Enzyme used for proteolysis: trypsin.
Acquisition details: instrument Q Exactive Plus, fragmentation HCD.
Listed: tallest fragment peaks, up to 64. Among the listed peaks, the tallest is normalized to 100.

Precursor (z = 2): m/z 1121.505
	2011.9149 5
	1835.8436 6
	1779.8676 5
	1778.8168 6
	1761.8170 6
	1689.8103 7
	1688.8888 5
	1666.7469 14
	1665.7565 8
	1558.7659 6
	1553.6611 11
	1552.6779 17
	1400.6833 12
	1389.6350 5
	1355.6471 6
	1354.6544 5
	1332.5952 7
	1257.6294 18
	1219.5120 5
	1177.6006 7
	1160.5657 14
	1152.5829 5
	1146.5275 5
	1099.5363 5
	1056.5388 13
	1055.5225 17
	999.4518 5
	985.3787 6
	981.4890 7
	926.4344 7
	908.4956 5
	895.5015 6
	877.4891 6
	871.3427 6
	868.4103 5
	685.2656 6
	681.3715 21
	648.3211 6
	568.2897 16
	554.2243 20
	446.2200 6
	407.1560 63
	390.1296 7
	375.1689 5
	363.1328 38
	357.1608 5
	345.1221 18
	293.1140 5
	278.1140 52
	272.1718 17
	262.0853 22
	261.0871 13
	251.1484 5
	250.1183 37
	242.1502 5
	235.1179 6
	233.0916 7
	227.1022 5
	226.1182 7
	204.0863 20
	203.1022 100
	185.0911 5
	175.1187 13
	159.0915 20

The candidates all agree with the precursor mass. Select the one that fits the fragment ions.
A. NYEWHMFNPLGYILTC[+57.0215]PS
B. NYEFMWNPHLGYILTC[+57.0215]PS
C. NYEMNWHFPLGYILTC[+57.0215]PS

Pick B, NYEFMWNPHLGYILTC[+57.0215]PS. Per candidate, the matched b and y ions number 10 for A, 16 for B and 10 for C.

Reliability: 0.99
Fragment assignments: 203.1022 = y_2, 363.1328 = y_3, 1160.5657 = y_10, 1257.6294 = y_11, 1835.8436 = y_15, 278.1140 = b_2, 407.1560 = b_3, 554.2243 = b_4, 685.2656 = b_5, 871.3427 = b_6, 985.3787 = b_7, 1219.5120 = b_9, 1332.5952 = b_10, 1552.6779 = b_12, 1665.7565 = b_13, 1778.8168 = b_14, 185.0911 = y_2-18, 345.1221 = y_3-18, 1354.6544 = y_12-17, 261.0871 = b_2-17, 390.1296 = b_3-17, 1761.8170 = b_14-17, 250.1183 = a_2, 235.1179 = int(PH), 251.1484 = int(HL), 262.0853 = int(TC[+57.0215]), 293.1140 = int(YE), 357.1608 = int(LTC[+57.0215]-18), 375.1689 = int(LTC[+57.0215]), 568.2897 = int(PHLGY), 681.3715 = int(PHLGYI), 159.0915 = immonium W, 1355.6471 = y_12-17+i, 1666.7469 = b_13+i